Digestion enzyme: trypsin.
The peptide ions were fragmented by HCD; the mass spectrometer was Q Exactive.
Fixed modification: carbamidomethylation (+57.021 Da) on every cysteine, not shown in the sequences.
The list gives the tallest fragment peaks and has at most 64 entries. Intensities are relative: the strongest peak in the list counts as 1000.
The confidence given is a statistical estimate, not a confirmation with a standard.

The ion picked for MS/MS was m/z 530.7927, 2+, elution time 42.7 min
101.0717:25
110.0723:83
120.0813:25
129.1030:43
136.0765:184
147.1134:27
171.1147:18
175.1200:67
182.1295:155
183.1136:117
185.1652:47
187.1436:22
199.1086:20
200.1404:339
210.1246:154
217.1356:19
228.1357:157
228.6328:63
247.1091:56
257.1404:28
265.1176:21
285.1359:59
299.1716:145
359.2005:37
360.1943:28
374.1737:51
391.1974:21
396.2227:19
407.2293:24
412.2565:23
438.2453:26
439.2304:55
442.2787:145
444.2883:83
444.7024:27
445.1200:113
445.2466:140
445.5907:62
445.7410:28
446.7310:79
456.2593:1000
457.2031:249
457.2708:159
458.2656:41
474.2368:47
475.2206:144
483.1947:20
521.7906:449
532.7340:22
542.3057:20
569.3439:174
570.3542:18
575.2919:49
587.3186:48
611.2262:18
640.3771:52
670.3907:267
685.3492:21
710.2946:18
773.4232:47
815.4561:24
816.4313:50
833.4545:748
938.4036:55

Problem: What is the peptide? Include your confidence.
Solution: QVYTLPPSR - 0.99

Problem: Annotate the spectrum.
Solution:
y(1)	175.1200
y(3)	359.2005
y(4)	456.2593
y(4)²⁺	228.6328
y(5)	569.3439
y(6)	670.3907
y(7)	833.4545
b(2)	228.1357
b(3)	391.1974
y(4)-H2O	438.2453
y(4)-NH3	439.2304
y(7)-NH3	816.4313
b(2)-H2O	210.1246
b(3)-NH3	374.1737
b(4)-H2O	474.2368
b(4)-NH3	475.2206
b(5)-H2O	587.3186
b(6)-NH3	685.3492
a(1)	101.0717
a(2)	200.1404
prec-H2O²⁺	521.7906
int. YT-H2O	247.1091
int. YT	265.1176
imm. Y	136.0765